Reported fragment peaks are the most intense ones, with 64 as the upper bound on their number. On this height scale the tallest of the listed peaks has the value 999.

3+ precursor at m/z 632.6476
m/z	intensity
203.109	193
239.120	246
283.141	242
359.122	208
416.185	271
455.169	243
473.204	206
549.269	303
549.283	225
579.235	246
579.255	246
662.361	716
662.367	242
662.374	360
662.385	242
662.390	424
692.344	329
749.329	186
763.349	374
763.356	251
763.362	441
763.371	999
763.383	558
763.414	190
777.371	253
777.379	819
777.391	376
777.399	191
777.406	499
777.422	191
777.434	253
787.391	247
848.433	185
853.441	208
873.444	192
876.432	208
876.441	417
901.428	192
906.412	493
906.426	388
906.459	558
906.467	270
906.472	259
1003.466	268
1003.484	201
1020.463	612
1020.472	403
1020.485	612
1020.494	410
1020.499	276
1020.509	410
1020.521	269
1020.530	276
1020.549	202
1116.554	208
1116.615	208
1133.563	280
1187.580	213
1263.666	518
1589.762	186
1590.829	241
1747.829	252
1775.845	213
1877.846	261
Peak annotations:
662.36,y5
763.36,b7
876.44,b8
1020.47,y8
906.43,y7
777.39,y6
692.34,b6
1133.56,y9
416.19,b4
1003.47,y8-NH3
787.39,b14-NH3^2+
579.24,b5
283.14,b3-H2O
1590.83,b14
549.28,y4
1187.58,y10-NH3
1116.55,y9-NH3
853.44,y14-H2O^2+
359.12,int(NED)
Best hit: DGKDYIALNEDLRSWT
Confidence: 0.50
Could also be: DGKDYLALNEDLRSWT (0.50)
The sequence fits with Ile and with Leu.
Neutral mass: 1894.921 Da

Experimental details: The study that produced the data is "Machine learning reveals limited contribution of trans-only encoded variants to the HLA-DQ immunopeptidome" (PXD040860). Biological source: Homo sapiens. Sample details: run type: fraction series; strain: IHW09023; material: HLA-homozygous B lymphoblastoid cells; medium: RPMI with 15% fetal bovine serum and sodium pyruvate; extract: HLA-DQ-bound peptides (SPVL3 antibody affinity eluate); fraction: RP-HPLC fraction 23. No protease step here; the peptides were measured undigested. MS/MS acquired on TripleTOF 5600.